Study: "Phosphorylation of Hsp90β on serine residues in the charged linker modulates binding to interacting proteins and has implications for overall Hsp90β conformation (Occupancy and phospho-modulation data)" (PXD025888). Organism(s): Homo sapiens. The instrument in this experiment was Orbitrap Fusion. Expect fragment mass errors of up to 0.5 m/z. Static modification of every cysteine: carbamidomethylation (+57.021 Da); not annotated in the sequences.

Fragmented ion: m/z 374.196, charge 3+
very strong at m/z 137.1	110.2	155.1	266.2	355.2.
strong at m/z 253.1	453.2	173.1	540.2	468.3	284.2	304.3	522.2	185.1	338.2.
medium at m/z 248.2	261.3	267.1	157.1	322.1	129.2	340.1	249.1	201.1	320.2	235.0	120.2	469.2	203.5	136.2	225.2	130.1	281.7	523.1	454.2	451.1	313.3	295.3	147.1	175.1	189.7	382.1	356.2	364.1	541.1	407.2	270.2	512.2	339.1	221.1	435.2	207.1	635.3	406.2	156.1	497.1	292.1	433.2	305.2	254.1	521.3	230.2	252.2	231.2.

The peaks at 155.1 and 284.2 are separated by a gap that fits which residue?
Gap: 129.1 | Match: glutamate (E) | Residue mass: 129.0

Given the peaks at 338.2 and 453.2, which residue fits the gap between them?
Observed 115.0, residue mass 115.0, matched to aspartate (D).

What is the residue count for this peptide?
It has 10 residues.

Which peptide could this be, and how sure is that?
  AEHDSILAEK[+8.0142] (prob. 99%)

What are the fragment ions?
y1-H2O = 137.1, immonium H = 110.2, y1 = 155.1, y2-H2O = 266.2, y3 = 355.2, b4 = 453.2, a2 = 173.1, b5 = 540.2, y4 = 468.3, y2 = 284.2, b5-H2O = 522.2, b3 = 338.2, b2 = 201.1, b3-H2O = 320.2, y4 iso1 = 469.2, b5-H2O iso1 = 523.1, b4 iso1 = 454.2, y3 iso1 = 356.2, b5 iso1 = 541.1, b4-H2O = 435.2, b6-H2O = 635.3